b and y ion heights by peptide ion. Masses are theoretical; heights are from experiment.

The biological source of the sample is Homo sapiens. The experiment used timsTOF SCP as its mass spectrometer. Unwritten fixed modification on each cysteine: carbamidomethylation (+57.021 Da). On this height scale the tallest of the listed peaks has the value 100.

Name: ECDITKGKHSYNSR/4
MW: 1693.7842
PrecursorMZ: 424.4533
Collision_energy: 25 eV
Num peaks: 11
374.171 46 b6^2+
376.194 84 y3
382.178 75 y6^2+
474.736 47 y8^2+
538.783 78 y9^2+
539.257 22 y4
589.307 71 y10^2+
626.289 100 y5
747.334 36 b6
763.348 53 y6
804.356 35 b7

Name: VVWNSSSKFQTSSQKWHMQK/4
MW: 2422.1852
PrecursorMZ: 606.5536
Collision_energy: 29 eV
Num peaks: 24
199.144 36 b2
275.171 41 y2
365.179 96 y5^2+
385.223 7 b3
406.212 100 y3
493.255 74 y7^2+
499.266 20 b4
543.271 69 y4
582.296 64 b10^2+
586.298 62 b5
630.811 31 y10^2+
729.350 7 y5
760.362 8 b7
768.375 50 y12^2+
783.881 19 b14^2+
832.422 50 y13^2+
857.445 18 y6
875.938 42 y14^2+
919.454 66 y15^2+
962.970 24 y16^2+
985.504 33 y7
1019.992 52 y17^2+
1113.031 32 y18^2+
1159.568 31 y9

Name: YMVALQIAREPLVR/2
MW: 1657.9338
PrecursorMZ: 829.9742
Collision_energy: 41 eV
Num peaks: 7
274.187 83 y2
295.111 100 b2
394.180 73 b3
465.217 60 b4
484.324 47 y4
613.367 40 y5
953.589 54 y8

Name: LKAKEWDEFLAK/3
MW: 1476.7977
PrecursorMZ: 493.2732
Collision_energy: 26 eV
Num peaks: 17
218.150 30 y2
331.234 60 y3
436.237 15 b7^2+
441.318 53 b4
478.302 69 y4
500.759 45 b8^2+
570.361 38 b5
574.293 15 b9^2+
583.298 39 y9^2+
607.345 13 y5
618.817 39 y10^2+
666.353 26 b11^2+
682.864 100 y11^2+
722.372 12 y6
756.440 16 b6
908.451 6 y7
1037.494 28 y8

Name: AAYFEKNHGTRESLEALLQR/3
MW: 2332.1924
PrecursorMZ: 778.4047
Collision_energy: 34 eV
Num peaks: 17
306.145 77 b3
416.262 19 y3
529.346 32 y4
600.383 24 y5
638.315 83 b11^2+
686.881 100 y12^2+
710.351 51 b6
755.410 40 y13^2+
812.432 44 y14^2+
824.394 22 b7
842.509 54 y7
941.000 63 y16^2+
959.476 10 b17^2+
961.453 55 b8
1014.535 68 y17^2+
1016.018 77 b18^2+
1058.584 45 y9

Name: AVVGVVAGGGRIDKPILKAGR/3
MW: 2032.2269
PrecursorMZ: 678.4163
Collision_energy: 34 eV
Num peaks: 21
270.181 50 b3
327.203 100 b4
377.750 19 y7^2+
426.271 53 b5
431.272 57 y4
441.798 51 y8^2+
544.357 53 y5
596.377 20 b7
657.441 29 y6
662.415 47 y12^2+
690.925 35 y13^2+
719.436 53 y14^2+
754.493 8 y7
754.955 75 y15^2+
804.489 38 y16^2+
882.534 17 y18^2+
882.588 16 y8
923.542 38 b11
932.068 42 y19^2+
1110.699 16 y10
1151.653 18 b13

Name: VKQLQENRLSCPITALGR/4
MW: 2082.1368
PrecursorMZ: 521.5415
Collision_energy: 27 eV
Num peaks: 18
345.224 21 y3
356.229 19 b3
364.227 26 y7^2+
416.262 26 y4
469.313 17 b4
498.783 22 b8^2+
517.309 100 y5
555.325 12 b9^2+
597.372 22 b5
598.841 23 b10^2+
630.393 23 y6
678.856 27 b11^2+
679.372 35 y12^2+
726.414 11 b6
727.383 17 b12^2+
727.446 22 y7
783.925 14 b13^2+
926.509 10 b16^2+

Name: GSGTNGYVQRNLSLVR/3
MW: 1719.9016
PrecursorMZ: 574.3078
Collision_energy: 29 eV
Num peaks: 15
294.197 30 y5^2+
303.130 21 b4
387.271 26 y3
429.269 25 y7^2+
474.303 33 y4
493.299 62 y8^2+
510.746 30 b10^2+
542.833 83 y9^2+
587.388 27 y5
624.365 19 y10^2+
652.875 18 y11^2+
701.430 11 y6
709.897 100 y12^2+
760.421 25 y13^2+
788.931 16 y14^2+

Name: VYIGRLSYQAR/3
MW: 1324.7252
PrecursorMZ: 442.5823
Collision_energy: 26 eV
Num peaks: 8
263.139 28 b2
295.176 38 b5^2+
475.762 44 y8^2+
532.304 100 y9^2+
589.346 38 b5
613.836 47 y10^2+
624.310 66 y5
737.394 48 y6

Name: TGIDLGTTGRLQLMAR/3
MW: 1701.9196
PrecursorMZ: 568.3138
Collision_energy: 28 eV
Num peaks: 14
272.160 40 b3
387.187 32 b4
490.281 37 y4
500.271 21 b5
523.300 27 y9^2+
557.293 24 b6
573.824 84 y10^2+
602.335 65 y11^2+
607.330 54 b12^2+
618.339 21 y5
658.877 100 y12^2+
716.390 75 y13^2+
772.932 48 y14^2+
801.443 34 y15^2+

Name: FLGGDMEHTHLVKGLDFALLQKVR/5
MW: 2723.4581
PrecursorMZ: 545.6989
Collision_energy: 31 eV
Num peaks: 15
274.187 41 y2
318.181 23 b3
322.216 53 y5^2+
402.282 57 y3
530.341 34 y4
545.324 100 y9^2+
643.425 71 y5
694.425 41 y12^2+
756.509 20 y6
818.419 49 b15^2+
827.546 15 y7
984.985 19 b18^2+
988.419 12 b9
1089.641 19 y9
1259.747 6 y11

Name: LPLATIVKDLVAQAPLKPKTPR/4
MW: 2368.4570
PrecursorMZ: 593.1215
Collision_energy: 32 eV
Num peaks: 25
299.687 81 y5^2+
363.735 47 y6^2+
373.219 36 y3
468.803 82 y8^2+
476.297 54 b9^2+
496.313 46 b5
501.314 22 y4
504.322 83 y9^2+
568.351 49 y10^2+
598.367 81 y5
603.870 100 y11^2+
609.397 36 b6
653.404 64 y12^2+
708.465 37 b7
709.946 49 y13^2+
726.462 34 y6
765.966 8 b15^2+
767.459 51 y14^2+
831.507 53 y15^2+
839.546 17 y7
881.041 18 y16^2+
936.599 20 y8
937.583 51 y17^2+
1007.636 53 y9
1206.732 26 y11

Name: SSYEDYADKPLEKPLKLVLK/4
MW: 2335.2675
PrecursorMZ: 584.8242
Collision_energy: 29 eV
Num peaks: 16
260.197 54 y2
338.135 23 b3
359.265 93 y3
405.794 100 y7^2+
467.177 56 b4
469.842 45 y8^2+
472.349 19 y4
582.204 10 b5
600.444 38 y5
639.431 52 y11^2+
703.479 56 y12^2+
760.992 81 y13^2+
796.511 20 y14^2+
810.581 47 y7
878.043 84 y15^2+
1067.719 83 y9

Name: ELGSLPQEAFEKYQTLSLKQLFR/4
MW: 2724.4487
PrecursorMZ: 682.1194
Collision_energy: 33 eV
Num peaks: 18
243.134 57 b2
322.187 10 y2
346.216 97 y5^2+
387.187 80 b4
435.271 49 y3
446.274 70 y7^2+
563.330 57 y4
691.425 48 y5
698.901 100 y11^2+
725.383 33 b7
762.948 87 y12^2+
804.509 10 y6
827.470 69 y13^2+
891.541 35 y7
901.004 66 y14^2+
1001.044 60 y16^2+
1065.073 63 y17^2+
1105.673 57 y9